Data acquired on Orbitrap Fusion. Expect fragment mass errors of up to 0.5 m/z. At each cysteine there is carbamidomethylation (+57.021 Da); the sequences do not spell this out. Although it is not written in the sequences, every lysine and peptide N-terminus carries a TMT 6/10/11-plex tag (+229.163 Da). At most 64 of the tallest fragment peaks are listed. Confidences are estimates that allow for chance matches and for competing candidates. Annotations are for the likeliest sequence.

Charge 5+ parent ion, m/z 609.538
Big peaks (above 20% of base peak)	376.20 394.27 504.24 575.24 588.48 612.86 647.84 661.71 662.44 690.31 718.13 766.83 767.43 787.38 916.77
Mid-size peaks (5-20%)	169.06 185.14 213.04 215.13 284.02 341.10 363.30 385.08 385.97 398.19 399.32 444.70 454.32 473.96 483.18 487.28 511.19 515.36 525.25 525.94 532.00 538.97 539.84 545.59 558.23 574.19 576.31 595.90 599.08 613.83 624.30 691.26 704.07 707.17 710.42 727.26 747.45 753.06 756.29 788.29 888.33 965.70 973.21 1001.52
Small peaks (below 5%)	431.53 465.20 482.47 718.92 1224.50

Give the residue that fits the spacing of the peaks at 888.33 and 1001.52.
Observed difference: 113.19. Matching residue: leucine or isoleucine (L/I). Residue mass: 113.08.

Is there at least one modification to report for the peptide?
Yes. What should be reported: phosphorylation on S5.

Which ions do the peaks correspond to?
376.20 = y1, 504.24 = y2, 575.24 = y3, 690.31 = y4, 787.38 = y5, 394.27 = y5(2+), 888.33 = y6, 444.70 = y6(2+), 1001.52 = y7, 756.29 = y13(2+), 515.36 = b2, 363.30 = b4(2+), 532.00 = b7(2+), 588.48 = b8(2+), 710.42 = b10(2+), 965.70 = b16(2+), 747.45 = y13-18(2+), 398.19 = b5-98(2+), 454.32 = b6-98(2+), 483.18 = b7-98(2+), 612.86 = b9-98(2+), 718.13 = b11-98(2+), 916.77 = b16-98(2+), 973.21 = b17-98(2+), 487.28 = a2 or y2-17, 661.71 = b9(2+) or b10-98(2+), 766.83 = b11(2+) or b12-98(2+), 576.31 = y3 M+1, 691.26 = y4 M+1, 788.29 = y5 M+1

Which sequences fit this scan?
ERPIS(+79.97)LGIFPLPAGDGLLTPDAQK [secure, 99%]